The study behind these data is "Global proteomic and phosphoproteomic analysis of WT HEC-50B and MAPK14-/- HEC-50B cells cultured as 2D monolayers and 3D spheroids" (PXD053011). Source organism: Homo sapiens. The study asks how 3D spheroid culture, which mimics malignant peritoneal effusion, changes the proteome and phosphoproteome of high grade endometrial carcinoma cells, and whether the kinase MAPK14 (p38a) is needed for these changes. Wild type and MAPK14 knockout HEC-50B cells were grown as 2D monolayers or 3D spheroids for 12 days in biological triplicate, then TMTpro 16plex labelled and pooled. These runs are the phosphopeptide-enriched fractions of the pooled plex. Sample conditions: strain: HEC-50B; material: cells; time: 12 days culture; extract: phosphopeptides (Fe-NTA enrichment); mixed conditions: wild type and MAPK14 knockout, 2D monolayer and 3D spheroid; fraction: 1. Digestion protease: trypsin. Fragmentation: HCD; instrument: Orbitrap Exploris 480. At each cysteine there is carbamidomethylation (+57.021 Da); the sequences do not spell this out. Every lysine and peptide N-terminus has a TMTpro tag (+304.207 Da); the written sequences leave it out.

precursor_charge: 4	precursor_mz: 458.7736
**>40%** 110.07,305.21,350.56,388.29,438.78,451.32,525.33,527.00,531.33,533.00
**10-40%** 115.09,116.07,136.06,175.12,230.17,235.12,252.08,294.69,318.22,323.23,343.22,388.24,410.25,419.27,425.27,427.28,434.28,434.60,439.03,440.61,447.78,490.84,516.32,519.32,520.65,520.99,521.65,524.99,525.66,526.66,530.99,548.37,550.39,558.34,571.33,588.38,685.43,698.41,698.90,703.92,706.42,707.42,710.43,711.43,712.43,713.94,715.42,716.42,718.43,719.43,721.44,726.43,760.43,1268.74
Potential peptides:
1. SRKS[Phospho]PHK - likely
2. S[Phospho]RKSPHK - unlikely
These differ only in where the modification sits.
From protein: UBX domain-containing protein 7 (UBXN7, O94888)
Marked peaks (top candidate):
imm. H: 110.07
y2²⁺: 294.69
whole tag: 305.21
y3²⁺: 343.22
prec-H3PO4⁴⁺: 434.28
y1: 451.32
b4-H3PO4²⁺: 525.33
y2: 588.38
y3: 685.43